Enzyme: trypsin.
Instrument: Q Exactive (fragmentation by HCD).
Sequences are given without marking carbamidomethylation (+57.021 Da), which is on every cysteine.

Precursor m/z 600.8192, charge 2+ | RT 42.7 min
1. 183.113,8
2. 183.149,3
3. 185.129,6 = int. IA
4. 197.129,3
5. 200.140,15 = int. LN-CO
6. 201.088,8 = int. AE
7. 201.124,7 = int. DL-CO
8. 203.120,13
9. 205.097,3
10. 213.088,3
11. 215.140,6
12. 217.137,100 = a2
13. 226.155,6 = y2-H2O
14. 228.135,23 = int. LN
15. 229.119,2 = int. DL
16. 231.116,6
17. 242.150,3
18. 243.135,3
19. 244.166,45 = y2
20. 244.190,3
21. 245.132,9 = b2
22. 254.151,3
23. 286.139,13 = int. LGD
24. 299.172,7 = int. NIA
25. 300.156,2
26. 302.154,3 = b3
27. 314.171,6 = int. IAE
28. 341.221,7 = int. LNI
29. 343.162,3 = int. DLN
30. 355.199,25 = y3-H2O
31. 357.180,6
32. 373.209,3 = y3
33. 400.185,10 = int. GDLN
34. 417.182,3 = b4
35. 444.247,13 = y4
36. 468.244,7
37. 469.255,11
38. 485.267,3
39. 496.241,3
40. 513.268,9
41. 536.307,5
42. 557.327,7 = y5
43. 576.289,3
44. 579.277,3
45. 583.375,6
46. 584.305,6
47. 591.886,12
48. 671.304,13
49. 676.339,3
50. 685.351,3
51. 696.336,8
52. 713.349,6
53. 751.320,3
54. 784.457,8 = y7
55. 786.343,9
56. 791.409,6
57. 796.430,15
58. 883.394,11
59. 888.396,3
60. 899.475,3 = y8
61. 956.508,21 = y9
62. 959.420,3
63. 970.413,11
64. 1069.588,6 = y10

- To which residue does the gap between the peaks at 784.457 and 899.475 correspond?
  The gap amounts to 115.018; the matching residue is aspartate (D) at residue mass 115.027.

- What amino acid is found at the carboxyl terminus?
  Lysine (K)

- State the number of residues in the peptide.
  Its length is 11 residues.

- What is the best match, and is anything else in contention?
  MLGDLNIAEPK, 99%

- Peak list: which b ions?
  b2, b3 and b4.

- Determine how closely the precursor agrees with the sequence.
  Taking 600.8183 as the calculated m/z, the error equals +1.5 ppm.